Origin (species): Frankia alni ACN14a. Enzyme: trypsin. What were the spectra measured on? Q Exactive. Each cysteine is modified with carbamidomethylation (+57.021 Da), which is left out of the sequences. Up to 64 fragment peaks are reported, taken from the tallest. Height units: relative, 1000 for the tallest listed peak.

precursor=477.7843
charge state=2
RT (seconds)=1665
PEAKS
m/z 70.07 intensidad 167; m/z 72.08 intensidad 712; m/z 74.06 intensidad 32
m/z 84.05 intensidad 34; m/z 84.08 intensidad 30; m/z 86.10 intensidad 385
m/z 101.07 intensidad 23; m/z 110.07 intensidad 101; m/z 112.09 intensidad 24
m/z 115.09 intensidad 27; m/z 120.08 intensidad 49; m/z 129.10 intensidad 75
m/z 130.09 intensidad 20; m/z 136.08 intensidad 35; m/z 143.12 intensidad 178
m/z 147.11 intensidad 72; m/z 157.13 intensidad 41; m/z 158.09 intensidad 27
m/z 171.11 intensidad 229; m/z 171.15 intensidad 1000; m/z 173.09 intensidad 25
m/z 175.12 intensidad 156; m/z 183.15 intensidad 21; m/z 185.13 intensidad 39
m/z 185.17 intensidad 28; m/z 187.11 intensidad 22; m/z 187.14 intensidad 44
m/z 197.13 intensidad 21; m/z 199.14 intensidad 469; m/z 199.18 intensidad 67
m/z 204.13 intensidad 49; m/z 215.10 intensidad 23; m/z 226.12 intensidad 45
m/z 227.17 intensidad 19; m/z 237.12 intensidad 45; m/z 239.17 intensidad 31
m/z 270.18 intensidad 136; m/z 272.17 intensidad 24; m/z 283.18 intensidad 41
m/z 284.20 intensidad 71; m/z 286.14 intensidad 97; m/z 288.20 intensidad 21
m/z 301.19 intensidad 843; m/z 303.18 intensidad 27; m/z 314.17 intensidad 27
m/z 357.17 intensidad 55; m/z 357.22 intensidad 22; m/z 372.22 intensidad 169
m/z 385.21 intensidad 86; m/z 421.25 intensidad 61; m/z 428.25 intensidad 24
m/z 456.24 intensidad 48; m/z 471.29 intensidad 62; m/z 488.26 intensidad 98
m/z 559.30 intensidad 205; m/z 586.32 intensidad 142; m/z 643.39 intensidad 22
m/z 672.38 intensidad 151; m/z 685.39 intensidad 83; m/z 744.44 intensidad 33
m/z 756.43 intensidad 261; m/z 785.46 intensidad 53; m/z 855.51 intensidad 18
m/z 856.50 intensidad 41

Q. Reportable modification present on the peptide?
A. No modification to report.

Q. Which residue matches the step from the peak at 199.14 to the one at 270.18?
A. With a residue mass of 71.04, alanine (A) matches the gap of 71.04.

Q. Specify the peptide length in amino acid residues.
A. 10 residues.

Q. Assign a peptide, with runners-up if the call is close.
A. VVAVDVAPGK (near certain)

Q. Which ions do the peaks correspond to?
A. 70.07 = immonium P, 72.08 = immonium V, 84.08 = immonium K-NH3, 129.10 = y1-H2O, 130.09 = y1-NH3, 147.11 = y1, 171.15 = a2, 187.11 = y2-NH3, 199.14 = b2, 204.13 = y2, 215.10 = int VD, 226.12 = int APG, 270.18 = b3, 283.18 = y3-H2O, 286.14 = int AVD, 301.19 = y3, 314.17 = int VDV, 372.22 = y4, 385.21 = int VAVD, 428.25 = y9 2+, 471.29 = y5, 586.32 = y6, 685.39 = y7, 756.43 = y8
Probable second peptide in the scan: VAILAGQGAR (2+), giving 171.11 = b2, 175.12 = y1, 284.20 = b3, 303.18 = y3, 488.26 = y5, 559.30 = y6, 672.38 = y7, 785.46 = y8, 856.50 = y9